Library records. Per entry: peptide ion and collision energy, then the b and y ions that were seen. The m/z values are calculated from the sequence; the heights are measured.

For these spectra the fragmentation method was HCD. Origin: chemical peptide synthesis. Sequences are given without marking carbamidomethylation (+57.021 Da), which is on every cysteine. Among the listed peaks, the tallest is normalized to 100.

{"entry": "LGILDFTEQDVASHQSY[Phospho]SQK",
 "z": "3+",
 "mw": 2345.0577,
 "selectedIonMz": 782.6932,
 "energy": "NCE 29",
 "x": [147.1128,171.1128,284.1969,362.2034,397.2809,512.3079,522.7109,558.2295,605.2331,607.7637,659.3763,665.2772,692.2651,729.3065,793.8278,820.3237,844.3516,917.8858,957.3826,975.3993,1031.9413,1044.4147,1088.4834,1115.4518,1116.9941,1214.5201,1329.5471],
 "rel": [4,10,43,5,4,7,1,2,1,4,4,4,7,5,10,1,43,44,8,100,69,10,4,13,17,7,4],
 "annotation": ["y1","b2","b3","y3","b4","b5","y8^2","y9^2","y4","y10^2","b6","y11^2","y5","y12^2","y13^2","y6","y14^2","y15^2","y7","y16^2","y17^2","y8","y18^2","y9","y19^2","y10","y11"]}

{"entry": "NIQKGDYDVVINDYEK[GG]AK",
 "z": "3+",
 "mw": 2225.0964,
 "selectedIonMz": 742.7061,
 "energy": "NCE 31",
 "x": [147.1128,218.1499,228.1343,356.1928,460.2878,467.7169,491.2354,517.2511,547.7775,566.7853,589.3304,656.3362,752.3937,819.3995,867.4207,934.4265,935.9627,981.4636,1033.4949,1094.5476,1132.5634,1193.6161,1245.6473],
 "rel": [10,7,17,3,14,24,8,20,10,8,16,6,28,7,37,70,3,100,59,58,34,11,4],
 "annotation": ["y1","y2","b2","b3","y3","b8^2","y7^2","b9^2","y8^2","b10^2","y4","b6","y5","b7","y6","b8","y15^2","y7","b9","y8","b10","y9","b11"]}

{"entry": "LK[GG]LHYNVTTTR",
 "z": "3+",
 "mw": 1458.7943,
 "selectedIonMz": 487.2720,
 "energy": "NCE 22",
 "x": [175.1190,239.6346,303.6897,356.2292,377.2143,385.2214,427.7220,442.2429,478.2620,491.7771,496.2514,542.3009,552.7935,577.3304,606.3722,673.8624,691.3734,769.4355,854.4366,883.4785],
 "rel": [6,6,11,15,24,18,20,64,100,55,16,10,95,34,39,66,42,3,18,9],
 "annotation": ["y1","y4^2","b4^2","b2","y3","b5^2","y7^2","b6^2","y4","b7^2","y8^2","b8^2","y9^2","y5","b4","y10^2","y6","b5","y7","b6"]}

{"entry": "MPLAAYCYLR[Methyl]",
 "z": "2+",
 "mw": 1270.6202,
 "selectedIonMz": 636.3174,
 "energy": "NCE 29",
 "x": [189.1346,229.1005,302.2187,342.1846,394.6916,413.2217,465.2820,484.2588,522.2708,570.7972,625.3126,788.3760,859.4131,930.4502,1043.5343,1140.5870],
 "rel": [13,15,4,47,1,16,4,9,1,71,21,46,69,100,54,26],
 "annotation": ["y1","b2","y2","b3","y5^2","b4","y3","b5","y8^2","y9^2","y4","y5","y6","y7","y8","y9"]}

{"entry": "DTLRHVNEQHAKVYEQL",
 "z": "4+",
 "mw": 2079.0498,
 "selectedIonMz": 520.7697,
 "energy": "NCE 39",
 "x": [132.1019,217.0819,260.1605,312.1666,361.7008,410.8707,418.7223,425.7371,434.5497,477.2480,483.2436,486.2671,510.2708,532.2706,547.2729,552.2664,558.2958,564.6252,584.3043,607.6395,615.8024,623.3260,651.3348,715.3684,722.3944,764.9026,836.4373,965.4799,1093.5385,1230.5974,1301.6345],
 "rel": [100,18,4,29,14,15,46,4,6,24,36,39,17,7,49,3,11,7,5,4,74,71,73,25,21,11,11,19,31,3,4],
 "annotation": ["y1","b2","y2","b5^2","b6^2","b10^3","b7^2","y7^2","b11^3","b12^3","b8^2","b4","b13^3","y13^3","b9^2","y4","y9^2","b14^3","y14^3","b15^3","b10^2","b5","y5","b12^2","b6","b13^2","b7","b8","b9","b10","b11"]}

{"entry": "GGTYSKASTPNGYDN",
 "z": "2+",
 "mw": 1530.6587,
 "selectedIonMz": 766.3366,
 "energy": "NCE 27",
 "x": [133.0608,216.0979,248.0877,379.1612,411.1510,466.1932,468.1725,532.7540,561.2647,582.2155,594.2882,642.7964,658.7913,665.3253,679.2682,700.3099,752.3574,780.3159,853.4050,938.3850,950.4578,1064.5007,1066.4800,1121.5222,1153.5120,1284.5854,1399.6124],
 "rel": [18,13,49,4,14,10,6,2,4,3,8,3,4,30,62,6,36,14,100,2,4,8,6,9,11,12,2],
 "annotation": ["y1","b3","y2","b4","y3","b5","y4","b11^2","b12^2","y5","b6","b13^2","y12^2","b7","y6","b14^2","b8","y7","b9","y9","b10","b11","y10","b12","y11","b13","b14"]}